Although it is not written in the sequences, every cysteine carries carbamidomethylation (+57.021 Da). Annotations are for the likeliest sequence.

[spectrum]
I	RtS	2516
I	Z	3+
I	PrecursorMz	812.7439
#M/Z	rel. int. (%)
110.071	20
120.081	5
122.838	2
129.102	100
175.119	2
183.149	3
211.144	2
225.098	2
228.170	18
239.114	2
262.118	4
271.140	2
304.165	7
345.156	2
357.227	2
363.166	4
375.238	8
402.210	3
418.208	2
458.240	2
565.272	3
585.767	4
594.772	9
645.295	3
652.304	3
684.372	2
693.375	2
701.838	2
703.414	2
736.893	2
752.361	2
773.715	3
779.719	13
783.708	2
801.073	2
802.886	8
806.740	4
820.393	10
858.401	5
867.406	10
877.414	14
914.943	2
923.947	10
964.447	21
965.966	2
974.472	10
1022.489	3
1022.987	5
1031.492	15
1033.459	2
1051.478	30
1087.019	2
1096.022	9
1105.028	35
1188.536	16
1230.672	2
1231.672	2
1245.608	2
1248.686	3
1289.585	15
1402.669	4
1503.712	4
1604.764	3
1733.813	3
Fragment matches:
m/z 175.12: y1+
m/z 402.21: y4+
m/z 565.27: y5+
m/z 652.30: y6+
m/z 820.39: y8+
m/z 877.41: y9+
m/z 964.45: y10+
m/z 1051.48: y11+
m/z 1188.54: y12+
m/z 594.77: y12++
m/z 1289.59: y13+
m/z 645.30: y13++
m/z 1402.67: y14+
m/z 701.84: y14++
m/z 1503.71: y15+
m/z 752.36: y15++
m/z 1604.76: y16+
m/z 802.89: y16++
m/z 1733.81: y17+
m/z 867.41: y17++
m/z 923.95: y18++
m/z 974.47: y19++
m/z 1031.49: y20++
m/z 1105.03: y21++
m/z 779.72: y22+++
m/z 228.17: b2+
m/z 375.24: b3+
m/z 703.41: b6+
m/z 1248.69: b11+
m/z 693.38: b12++
m/z 736.89: b13++
m/z 271.14: y2-NH3+
m/z 1033.46: y11-H2O+
m/z 585.77: y12-H2O++
m/z 858.40: y17-H2O++
m/z 914.94: y18-H2O++
m/z 965.97: y19-NH3++
m/z 1022.49: y20-H2O++
m/z 1022.99: y20-NH3++
m/z 1096.02: y21-H2O++
m/z 211.14: b2-NH3+
m/z 357.23: b3-H2O+
m/z 1230.67: b11-H2O+
m/z 684.37: b12-H2O++
m/z 806.74: prec-H2O+++
m/z 225.10: internal HS
m/z 239.11: internal TH
m/z 262.12: internal FN
m/z 345.16: internal FNT-H2O
m/z 363.17: internal FNT
m/z 110.07: immonium H
m/z 120.08: immonium F
m/z 1231.67: b11-H2O+ iso1
Putative IDs:
  VKFNTIETTLTHSSGPASYGGP[Oxidation]R [75%]
Measured neutral mass: 2435.210 Da

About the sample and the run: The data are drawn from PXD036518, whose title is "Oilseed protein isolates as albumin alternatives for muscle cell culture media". The study tests bulk oilseed protein isolates from rapeseed, cottonseed and soybean as cheap replacements for recombinant albumin in serum-free media for bovine muscle stem cells. The isolates were characterized by shotgun proteomics to relate their protein composition to their function in culture. Experimental condition: organism: Brassica napus; material: rapeseed protein isolate; extract: alkaline extraction, acid precipitation, soluble at pH 7.2, ultrafiltration 3 kDa. The peptides come from proteins digested with trypsin. Data were collected with HCD fragmentation on Orbitrap Exploris 480.